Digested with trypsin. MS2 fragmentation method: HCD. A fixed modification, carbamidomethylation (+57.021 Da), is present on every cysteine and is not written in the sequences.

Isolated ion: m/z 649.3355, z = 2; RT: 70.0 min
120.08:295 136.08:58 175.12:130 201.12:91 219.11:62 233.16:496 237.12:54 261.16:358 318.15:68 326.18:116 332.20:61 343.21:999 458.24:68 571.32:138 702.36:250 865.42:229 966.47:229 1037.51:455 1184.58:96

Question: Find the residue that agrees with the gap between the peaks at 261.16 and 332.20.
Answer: The observed gap, 71.04, agrees with the residue mass of alanine (A), 71.04.

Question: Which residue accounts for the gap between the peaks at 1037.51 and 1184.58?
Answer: Observed difference: 147.07. Matching residue: phenylalanine (F). Residue mass: 147.07.

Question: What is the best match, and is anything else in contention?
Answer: LFATYMLDPAR (prob. 99%)

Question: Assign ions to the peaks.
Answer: y1 (175.12); y3 (343.21); y4 (458.24); y5 (571.32); y6 (702.36); y7 (865.42); y8 (966.47); y9 (1037.51); y10 (1184.58); b2 (261.16); b3 (332.20); y3-NH3 (326.18); a2 (233.16); internal-FA (219.11); immonium F (120.08); immonium Y (136.08)

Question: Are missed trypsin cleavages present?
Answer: Missed sites: 0.

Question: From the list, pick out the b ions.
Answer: b2 and b3.